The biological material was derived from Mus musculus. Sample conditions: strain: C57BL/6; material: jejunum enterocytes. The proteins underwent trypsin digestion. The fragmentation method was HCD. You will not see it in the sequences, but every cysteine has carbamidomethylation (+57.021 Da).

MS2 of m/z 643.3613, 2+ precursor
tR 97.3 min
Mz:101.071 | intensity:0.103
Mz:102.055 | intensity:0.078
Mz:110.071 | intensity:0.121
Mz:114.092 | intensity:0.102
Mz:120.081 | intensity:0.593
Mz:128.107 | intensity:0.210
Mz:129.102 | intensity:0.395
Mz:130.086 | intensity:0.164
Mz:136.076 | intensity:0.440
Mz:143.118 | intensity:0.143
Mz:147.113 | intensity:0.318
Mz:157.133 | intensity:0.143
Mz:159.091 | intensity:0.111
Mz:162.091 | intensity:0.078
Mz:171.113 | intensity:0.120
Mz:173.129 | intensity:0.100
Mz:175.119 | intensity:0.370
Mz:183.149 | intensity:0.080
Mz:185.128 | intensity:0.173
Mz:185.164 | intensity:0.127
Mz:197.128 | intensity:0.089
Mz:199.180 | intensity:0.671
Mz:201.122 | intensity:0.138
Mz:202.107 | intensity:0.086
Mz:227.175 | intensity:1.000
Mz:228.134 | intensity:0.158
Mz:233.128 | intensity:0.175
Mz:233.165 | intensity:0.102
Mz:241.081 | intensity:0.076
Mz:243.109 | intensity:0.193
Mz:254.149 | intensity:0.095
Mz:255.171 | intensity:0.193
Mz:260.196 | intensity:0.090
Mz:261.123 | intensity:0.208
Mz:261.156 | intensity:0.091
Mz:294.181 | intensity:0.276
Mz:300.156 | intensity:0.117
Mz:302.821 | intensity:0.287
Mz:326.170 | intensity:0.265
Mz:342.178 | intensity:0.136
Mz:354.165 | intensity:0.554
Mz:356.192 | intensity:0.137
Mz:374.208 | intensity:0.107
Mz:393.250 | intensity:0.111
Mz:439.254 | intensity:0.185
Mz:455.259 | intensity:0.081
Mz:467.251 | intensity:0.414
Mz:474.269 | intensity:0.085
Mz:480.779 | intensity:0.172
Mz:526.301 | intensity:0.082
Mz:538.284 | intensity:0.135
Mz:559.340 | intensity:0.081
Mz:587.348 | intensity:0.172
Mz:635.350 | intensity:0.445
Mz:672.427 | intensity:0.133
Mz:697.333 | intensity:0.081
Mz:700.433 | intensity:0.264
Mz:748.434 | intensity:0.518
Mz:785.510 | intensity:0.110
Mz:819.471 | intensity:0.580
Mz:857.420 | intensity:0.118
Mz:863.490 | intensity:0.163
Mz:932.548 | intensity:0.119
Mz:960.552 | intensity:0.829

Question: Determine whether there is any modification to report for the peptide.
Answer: Yes; cyclisation to pyroglutamate on the N-terminus.

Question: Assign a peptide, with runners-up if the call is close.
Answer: [Gln->pyro-Glu]-QEILAINQVFK
Probability correct: 99%
Next best: none

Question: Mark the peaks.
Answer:
101.07,immonium Q
102.06,immonium E
120.08,immonium F
129.10,y1-H2O+
130.09,y1-NH3+
147.11,y1+
241.08,b2+
294.18,y2+
326.17,a3+
342.18,NQV internal
354.17,b3+
356.19,INQ internal
393.25,y3+
439.25,a4+
455.26,INQV internal
467.25,b4+
538.28,b5+
635.35,y5+
748.43,y6+
819.47,y7+
932.55,y8+

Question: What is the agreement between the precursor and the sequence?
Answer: The deviation from the calculated m/z of 643.3612 is +0.2 ppm.